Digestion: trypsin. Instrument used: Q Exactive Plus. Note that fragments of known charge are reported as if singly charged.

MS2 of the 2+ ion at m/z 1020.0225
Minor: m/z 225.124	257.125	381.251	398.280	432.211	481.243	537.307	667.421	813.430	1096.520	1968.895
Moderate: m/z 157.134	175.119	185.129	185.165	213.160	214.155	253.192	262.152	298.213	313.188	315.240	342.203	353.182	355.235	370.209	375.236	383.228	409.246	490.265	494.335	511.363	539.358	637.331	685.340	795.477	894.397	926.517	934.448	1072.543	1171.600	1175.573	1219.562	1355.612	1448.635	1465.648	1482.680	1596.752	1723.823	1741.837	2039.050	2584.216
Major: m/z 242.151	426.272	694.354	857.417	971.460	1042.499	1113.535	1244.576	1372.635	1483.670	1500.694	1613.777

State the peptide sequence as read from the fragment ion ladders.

The uncharged mass of the precursor at m/z 1020.0225 (2+) is 2038.030 Da.

y series, C-terminal end first, starting from the mass of water plus a proton (19.018):
y1 175.119: +156.101 = R
y2 262.152: +87.033 = S
y3 375.236: +113.084 = L/I
y4 490.265: +115.029 = D
y5 637.331: +147.066 = F
y6 694.354: +57.023 = G
y7 857.417: +163.063 = Y
y8 971.460: +114.043 = N
y9 1042.499: +71.039 = A
y10 1113.535: +71.036 = A
y11 1244.576: +131.041 = M
y12 1372.635: +128.059 = Q
y13 1500.694: +128.059 = Q
y14 1613.777: +113.083 = L/I
y15 1741.837: +128.060 = Q
The last y ion falls 297.20 short of MH+, which corresponds to an unread stretch

b series, N-terminal residue first, counted from a proton (1.007):
b2 185.129: +184.122 = a gap that may be A + L/I (this step gives no order)
b3 298.213: +113.084 = L/I
b4 426.272: +128.059 = Q
b5 539.358: +113.086 = L/I
b6 667.421: +128.063 = Q
b7 795.477: +128.056 = Q
b8 926.517: +131.040 = M

Reading, N- to C-terminus: <gap 184.122>LQLQQMAANYGFDLSR (unresolved stretches are given as masses). Read L as L or I.

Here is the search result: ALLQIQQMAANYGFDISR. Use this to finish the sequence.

184.122: AL, 184.121 by calculation
Peptide mass: 2038.031 Da (calculated).

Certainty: 99%
Fragment matches: 157.134 a2; 175.119 y1; 185.129 b2; 214.155 internal LQ-CO; 242.151 internal LQ; 257.125 internal QQ; 262.152 y2; 298.213 b3; 355.235 internal LLQ; 370.209 internal QIQ; 375.236 y3; 398.280 a4; 409.246 b4-NH3; 426.272 b4; 490.265 y4; 511.363 a5; 539.358 b5; 637.331 y5; 667.421 b6; 694.354 y6; 795.477 b7; 857.417 y7; 926.517 b8; 971.460 y8; 1042.499 y9; 1113.535 y10; 1244.576 y11; 1355.612 y12-NH3; 1372.635 y12; 1482.680 y13-H2O; 1483.670 y13-NH3; 1500.694 y13; 1596.752 y14-NH3; 1613.777 y14; 1723.823 y15-H2O; 1741.837 y15; 2039.050 parent